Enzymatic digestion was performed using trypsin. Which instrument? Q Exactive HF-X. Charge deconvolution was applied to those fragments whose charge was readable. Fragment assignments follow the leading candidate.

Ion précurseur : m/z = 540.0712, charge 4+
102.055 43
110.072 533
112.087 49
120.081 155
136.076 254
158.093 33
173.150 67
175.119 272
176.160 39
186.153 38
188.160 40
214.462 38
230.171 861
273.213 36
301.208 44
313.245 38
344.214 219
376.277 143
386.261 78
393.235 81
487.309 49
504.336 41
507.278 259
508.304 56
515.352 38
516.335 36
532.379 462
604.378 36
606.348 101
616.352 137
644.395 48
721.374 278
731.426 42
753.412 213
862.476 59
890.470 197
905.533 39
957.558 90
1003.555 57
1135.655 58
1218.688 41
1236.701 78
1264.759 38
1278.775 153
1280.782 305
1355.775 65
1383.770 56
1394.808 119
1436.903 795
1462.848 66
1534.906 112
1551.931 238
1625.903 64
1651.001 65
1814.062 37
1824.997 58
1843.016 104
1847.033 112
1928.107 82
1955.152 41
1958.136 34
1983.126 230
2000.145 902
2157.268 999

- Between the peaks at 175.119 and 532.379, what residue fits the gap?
  The interval measures 357.260 and matches lysine (K) with a TMT 6/10/11-plex tag, residue mass 357.258.

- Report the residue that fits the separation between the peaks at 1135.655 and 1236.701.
  For a gap of 101.046, the match is threonine (T), with residue mass 101.048.

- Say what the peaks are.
  102.055 imm. E, 112.087 imm. R-NH3, 120.081 imm. F, 136.076 imm. Y, 158.093 y1-NH3, 175.119 y1, 230.171 intact tag, 344.214 b1, 507.278 b2, 515.352 y2-NH3, 516.335 internal GK(+229.16)T, 532.379 y2, 606.348 b3, 644.395 y3-NH3, 721.374 b4, 1135.655 b6, 1218.688 b7-H2O, 1236.701 b7, 1355.775 a8, 1383.770 b8, 1436.903 y8, 1534.906 y9-NH3, 1551.931 y9, 1625.903 b10, 1651.001 y10, 1814.062 y11, 2157.268 parent

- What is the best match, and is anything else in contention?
  (+229.16)-NYVN(+0.98)GK(+229.16)TFLEK(+229.16)R, probability 99%